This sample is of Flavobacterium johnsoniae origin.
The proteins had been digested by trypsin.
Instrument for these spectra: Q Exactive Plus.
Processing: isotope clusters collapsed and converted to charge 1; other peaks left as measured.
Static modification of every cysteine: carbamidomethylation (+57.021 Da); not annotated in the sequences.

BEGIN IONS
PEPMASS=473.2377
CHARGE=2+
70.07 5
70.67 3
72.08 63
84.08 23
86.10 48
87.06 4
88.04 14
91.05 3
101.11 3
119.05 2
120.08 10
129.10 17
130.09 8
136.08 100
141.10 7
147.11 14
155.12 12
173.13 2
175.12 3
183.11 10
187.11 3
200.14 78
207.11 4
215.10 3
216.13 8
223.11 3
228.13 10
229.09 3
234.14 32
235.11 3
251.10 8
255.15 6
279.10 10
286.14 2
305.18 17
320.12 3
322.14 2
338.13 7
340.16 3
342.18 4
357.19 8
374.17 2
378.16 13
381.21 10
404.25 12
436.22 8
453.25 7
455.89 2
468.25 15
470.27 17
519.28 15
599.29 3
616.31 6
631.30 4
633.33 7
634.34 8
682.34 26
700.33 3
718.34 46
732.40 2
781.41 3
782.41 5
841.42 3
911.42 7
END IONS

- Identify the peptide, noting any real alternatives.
  NISYSFSK (prob. 0.99)

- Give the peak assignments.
  84.08 is immonium K-NH3; 86.10 is immonium L/I; 87.06 is a1; 101.11 is immonium K; 120.08 is immonium F; 129.10 is y1-H2O; 130.09 is y1-NH3; 136.08 is immonium Y; 147.11 is y1; 200.14 is a2; 207.11 is int(SF-CO); 216.13 is y2-H2O; 223.11 is int(SY-CO); 228.13 is b2; 234.14 is y2; 235.11 is int(SF); 251.10 is int(SY); 320.12 is int(SYS-H2O); 322.14 is int(SFS); 338.13 is int(SYS); 381.21 is y3; 468.25 is y4; 631.30 is y5; 700.33 is y6-H2O; 718.34 is y6

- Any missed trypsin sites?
  None were missed.

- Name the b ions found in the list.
  b2.

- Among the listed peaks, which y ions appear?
  y1, y2, y3, y4, y5 and y6.

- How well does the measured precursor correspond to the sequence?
  The expected m/z is 473.2374, making the error +0.5 ppm.